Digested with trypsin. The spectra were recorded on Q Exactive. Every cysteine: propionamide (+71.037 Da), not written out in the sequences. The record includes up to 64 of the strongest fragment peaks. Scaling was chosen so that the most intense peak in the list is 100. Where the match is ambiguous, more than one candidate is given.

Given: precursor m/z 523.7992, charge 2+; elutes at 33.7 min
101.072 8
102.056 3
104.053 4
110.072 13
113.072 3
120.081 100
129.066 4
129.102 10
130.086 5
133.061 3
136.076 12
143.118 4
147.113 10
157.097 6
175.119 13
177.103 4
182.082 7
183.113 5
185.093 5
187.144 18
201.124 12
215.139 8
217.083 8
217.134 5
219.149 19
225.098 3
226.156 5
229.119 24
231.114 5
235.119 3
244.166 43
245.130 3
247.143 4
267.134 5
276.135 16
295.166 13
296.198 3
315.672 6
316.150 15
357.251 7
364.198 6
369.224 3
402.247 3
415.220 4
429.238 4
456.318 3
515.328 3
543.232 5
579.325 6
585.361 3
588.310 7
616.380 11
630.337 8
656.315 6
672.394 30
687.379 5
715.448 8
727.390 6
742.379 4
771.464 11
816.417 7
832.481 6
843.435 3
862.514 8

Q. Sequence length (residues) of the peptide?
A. 10 residues long.

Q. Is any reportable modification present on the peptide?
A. The answer is no.

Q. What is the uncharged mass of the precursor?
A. Subtract 1.00728 from the m/z and multiply the result by 2: 1045.584 Da.

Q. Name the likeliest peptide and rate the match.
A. GAFVSEVLPK (confident, 99%)

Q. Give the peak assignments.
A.
a_2+	101.072
immonium E	102.056
immonium F	120.081
b_2+	129.066
y_1-H2O+	129.102
y_1-NH3+	130.086
y_1+	147.113
y_2-H2O+	226.156
y_2+	244.166
b_3+	276.135
internal-VSE	316.150
y_3+	357.251
internal-VSEV	415.220
internal-SEVL	429.238
y_4+	456.318
y_5+	585.361
y_6+	672.394
y_7+	771.464

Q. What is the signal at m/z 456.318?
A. That's y_4+ at m/z 456.318, in other words the last 4 residues (VLPK), charge 1+.

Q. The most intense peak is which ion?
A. m/z: 120.081 | Ion: immonium F | Description: the immonium ion of phenylalanine